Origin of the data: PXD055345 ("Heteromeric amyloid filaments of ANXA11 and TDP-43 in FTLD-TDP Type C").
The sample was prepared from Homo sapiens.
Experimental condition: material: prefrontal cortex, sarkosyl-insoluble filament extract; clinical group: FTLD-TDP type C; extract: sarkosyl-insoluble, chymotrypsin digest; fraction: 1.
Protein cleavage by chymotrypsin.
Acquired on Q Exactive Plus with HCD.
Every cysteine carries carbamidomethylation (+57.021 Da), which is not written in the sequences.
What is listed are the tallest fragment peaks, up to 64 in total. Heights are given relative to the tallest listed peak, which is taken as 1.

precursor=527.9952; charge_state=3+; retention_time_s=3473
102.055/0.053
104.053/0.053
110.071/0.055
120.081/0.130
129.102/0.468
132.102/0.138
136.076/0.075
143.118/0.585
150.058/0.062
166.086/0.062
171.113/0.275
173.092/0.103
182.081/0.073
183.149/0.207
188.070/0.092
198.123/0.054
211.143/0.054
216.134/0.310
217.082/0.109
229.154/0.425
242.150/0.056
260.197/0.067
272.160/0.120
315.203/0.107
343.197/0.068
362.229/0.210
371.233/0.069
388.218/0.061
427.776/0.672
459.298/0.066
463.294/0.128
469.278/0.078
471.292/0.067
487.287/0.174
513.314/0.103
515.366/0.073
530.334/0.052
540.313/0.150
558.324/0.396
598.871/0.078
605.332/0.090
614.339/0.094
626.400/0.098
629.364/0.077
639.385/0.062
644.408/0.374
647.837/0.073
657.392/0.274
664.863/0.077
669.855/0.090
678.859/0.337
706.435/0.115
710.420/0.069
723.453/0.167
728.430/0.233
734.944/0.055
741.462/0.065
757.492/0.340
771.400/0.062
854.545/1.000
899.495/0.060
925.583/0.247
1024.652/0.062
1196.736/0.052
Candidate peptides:
1) AVSKTAVAPIERVKL | firm
PTMs: none
Chemical formula: C71H128N20O20
Calculated monoisotopic mass: 1580.9614 Da
Intensity explained: 70%
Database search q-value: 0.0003
Observed mass: 1580.964 Da
Cleavage: one end was not made by the enzyme
Explained peaks: y1+ 132.10, y2+ 260.20, y4+ 515.37, y5+ 644.41, y6+ 757.49, y7+ 854.55, y7++ 427.78, y8+ 925.58, y8++ 463.29, y9+ 1024.65, y11+ 1196.74, y11++ 598.87, y13++ 706.44, y13+++ 471.29, b2+ 171.11, b5+ 487.29, b6+ 558.32, b7+ 657.39, b8+ 728.43, y5-H2O+ 626.40, b5-H2O+ 469.28, b6-H2O+ 540.31, b7-H2O+ 639.39, b8-H2O+ 710.42, a2+ 143.12, int(TA) 173.09, int(PI-CO) 183.15, int(SK-H2O) 198.12, int(PI) 211.14, int(SK) 216.13, int(AVA) 242.15, int(TAV) 272.16, int(VSK) 315.20, int(TAVA) 343.20, int(SKTA) 388.22, int(ERVK) 513.31, int(PIERVK) 723.45, imm E 102.06